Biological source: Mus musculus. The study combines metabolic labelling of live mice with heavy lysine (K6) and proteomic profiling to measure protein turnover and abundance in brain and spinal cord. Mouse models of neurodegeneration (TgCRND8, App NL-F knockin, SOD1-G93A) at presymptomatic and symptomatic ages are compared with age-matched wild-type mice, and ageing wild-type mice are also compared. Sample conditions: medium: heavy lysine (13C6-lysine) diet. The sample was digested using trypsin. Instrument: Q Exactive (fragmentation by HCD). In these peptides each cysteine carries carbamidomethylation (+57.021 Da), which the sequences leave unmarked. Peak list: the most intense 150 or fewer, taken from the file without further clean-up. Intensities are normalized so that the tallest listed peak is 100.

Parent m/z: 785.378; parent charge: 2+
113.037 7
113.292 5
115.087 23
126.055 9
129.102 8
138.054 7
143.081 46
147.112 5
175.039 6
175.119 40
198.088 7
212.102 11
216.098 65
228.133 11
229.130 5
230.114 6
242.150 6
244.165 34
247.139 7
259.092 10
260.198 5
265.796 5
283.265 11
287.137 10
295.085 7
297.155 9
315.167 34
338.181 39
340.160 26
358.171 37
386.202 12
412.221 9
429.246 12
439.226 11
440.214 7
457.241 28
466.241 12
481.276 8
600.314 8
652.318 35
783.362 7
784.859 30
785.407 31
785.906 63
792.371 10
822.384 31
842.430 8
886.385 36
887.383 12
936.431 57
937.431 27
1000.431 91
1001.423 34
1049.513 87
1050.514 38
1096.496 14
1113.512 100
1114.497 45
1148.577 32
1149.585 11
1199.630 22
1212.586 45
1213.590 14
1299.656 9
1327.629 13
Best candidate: AASQVLNSM(ox)WQYR [secure]
PTMs: oxidation on M9 | Explained intensity: 71% | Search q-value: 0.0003
Fragment annotation: a2 (115.087); b2 (143.081); y1 (175.119); int SQ-H2O (198.088); b3-H2O (212.102); int SQ (216.098); int QV (228.133); b3 (230.114); int ASQ (287.137); int SQV-H2O (297.155); int SQV (315.167); y2 (338.181); b4-H2O (340.160); b4 (358.171); int ASQV (386.202); a5 (429.246); b5-H2O (439.226); b5-NH3 (440.214); b5 (457.241); y3 (466.241); y4 (652.318); y6-CH4SO (822.384); y6 (886.385); y6 isotope (887.383); y7-CH4SO (936.431); y7-CH4SO isotope (937.431); y7 (1000.431); y8-CH4SO (1049.513); y8-CH4SO isotope (1050.514); y8-NH3 (1096.496); y8 (1113.512); y9-CH4SO (1148.577); y9-CH4SO isotope (1149.585); y9 (1212.586); y9 isotope (1213.590)